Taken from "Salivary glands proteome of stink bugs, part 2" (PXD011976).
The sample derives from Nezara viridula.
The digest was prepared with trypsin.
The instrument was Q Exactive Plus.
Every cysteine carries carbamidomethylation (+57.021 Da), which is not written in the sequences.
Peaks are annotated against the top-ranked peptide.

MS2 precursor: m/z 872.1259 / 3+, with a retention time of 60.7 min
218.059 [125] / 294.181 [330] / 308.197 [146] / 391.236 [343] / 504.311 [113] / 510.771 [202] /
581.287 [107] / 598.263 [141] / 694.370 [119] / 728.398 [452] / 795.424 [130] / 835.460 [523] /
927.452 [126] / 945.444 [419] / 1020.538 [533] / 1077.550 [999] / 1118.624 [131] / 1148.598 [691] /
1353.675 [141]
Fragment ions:
y2 +FK	294.181
y5 +SAE	581.287
y6 +L	694.370
y7 +T	795.424
y9 +PQ	1020.538
y9(2+)	510.771
y10 +G	1077.550
y11 +A	1148.598
y16(2+)	835.460
b2 +GC	218.059
b6	598.263
b9 +SLF	945.444
b13	1353.675
b9-H2O	927.452
internal PPL	308.197
Proposed peptides:
#1 GCPPSVSLFPPLTIAGPQTLSAEFK: 90%
Modifications: only the fixed ones; Molecular formula: C120H188N28O35S; Calculated mass: 2613.3513 Da; Precursor error: +1.8 ppm; Cleavages seen: 11 of 24; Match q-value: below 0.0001; Taxon: Nezara viridula; Order taken from the database: G1-C2, P3-V6, S7-F9, P10-T13, P17-Q18, S21-E23, F24-K25